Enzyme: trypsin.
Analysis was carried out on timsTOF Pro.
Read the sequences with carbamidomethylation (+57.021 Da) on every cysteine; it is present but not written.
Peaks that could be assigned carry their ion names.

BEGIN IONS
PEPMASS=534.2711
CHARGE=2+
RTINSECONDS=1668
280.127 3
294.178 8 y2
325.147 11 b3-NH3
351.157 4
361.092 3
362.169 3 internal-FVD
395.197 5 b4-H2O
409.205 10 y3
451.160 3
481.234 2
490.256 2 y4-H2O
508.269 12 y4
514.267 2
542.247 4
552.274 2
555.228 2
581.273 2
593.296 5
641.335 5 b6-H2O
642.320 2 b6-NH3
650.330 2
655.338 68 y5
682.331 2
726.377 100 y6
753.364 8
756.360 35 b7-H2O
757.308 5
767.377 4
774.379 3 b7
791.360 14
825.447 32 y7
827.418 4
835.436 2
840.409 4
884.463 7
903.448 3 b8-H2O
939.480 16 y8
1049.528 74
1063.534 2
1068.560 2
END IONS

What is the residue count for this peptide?
Peptide length = 9 residues.

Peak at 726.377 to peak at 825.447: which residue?
The spacing of 99.070 matches valine (V), whose residue mass is 99.068.

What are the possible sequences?
QNVAFVDFK
Est. probability: 99%
Next best: none